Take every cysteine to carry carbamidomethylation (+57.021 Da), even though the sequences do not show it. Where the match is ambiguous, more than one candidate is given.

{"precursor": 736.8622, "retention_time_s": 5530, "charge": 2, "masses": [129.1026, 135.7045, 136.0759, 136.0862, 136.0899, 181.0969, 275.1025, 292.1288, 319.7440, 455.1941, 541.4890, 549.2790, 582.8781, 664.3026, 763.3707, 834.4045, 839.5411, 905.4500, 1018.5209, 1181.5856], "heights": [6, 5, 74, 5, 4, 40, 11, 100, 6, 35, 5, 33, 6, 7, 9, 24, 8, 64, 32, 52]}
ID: YQYIAAVDYNPR
Estimated confidence: high
Close rivals: none close
PTMs: none
Formula: C68H97N17O20
Monoisotopic mass: 1471.7096 Da
Precursor mass error: +0.2 ppm
Observed mass: 1471.710 Da
Peak annotations:
136.0759 Imm-Y
275.1025 b2-NH3
292.1288 b2
455.1941 b3
549.2790 y4
664.3026 y5
763.3707 y6
834.4045 y7
905.4500 y8
1018.5209 y9
1181.5856 y10

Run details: This sample is of Homo sapiens origin. Conditions of this sample: strain: OVCAR5; material: exosomes from cell culture; health: epithelial ovarian cancer; method: Q Exactive LC-MS/MS. Fragmented using HCD.